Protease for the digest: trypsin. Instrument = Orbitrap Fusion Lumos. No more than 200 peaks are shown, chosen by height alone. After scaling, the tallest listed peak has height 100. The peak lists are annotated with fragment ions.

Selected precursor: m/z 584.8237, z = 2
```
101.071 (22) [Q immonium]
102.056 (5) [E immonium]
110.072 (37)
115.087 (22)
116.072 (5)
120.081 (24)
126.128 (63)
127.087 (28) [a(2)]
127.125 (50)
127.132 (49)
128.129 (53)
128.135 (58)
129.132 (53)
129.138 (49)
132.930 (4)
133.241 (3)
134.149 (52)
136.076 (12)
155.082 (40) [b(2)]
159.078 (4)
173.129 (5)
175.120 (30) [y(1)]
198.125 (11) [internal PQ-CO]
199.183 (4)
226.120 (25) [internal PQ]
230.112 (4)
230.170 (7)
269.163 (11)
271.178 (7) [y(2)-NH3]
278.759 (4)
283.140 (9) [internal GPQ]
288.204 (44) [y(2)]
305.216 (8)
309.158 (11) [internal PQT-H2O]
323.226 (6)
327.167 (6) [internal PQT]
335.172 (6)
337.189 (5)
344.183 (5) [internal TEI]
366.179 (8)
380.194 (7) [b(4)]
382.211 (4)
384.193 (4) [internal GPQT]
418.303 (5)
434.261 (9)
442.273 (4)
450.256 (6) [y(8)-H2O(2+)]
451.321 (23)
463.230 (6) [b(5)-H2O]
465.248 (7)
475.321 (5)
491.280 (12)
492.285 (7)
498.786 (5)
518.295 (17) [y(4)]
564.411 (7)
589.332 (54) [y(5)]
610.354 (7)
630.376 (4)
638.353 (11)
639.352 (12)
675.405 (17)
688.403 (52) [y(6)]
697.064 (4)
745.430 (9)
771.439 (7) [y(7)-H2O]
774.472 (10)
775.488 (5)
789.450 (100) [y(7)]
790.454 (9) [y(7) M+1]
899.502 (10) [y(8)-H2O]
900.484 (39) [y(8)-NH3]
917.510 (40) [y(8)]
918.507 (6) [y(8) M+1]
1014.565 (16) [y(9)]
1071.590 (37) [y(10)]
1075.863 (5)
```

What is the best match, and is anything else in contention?
PGPQTVATEIR (almost certain)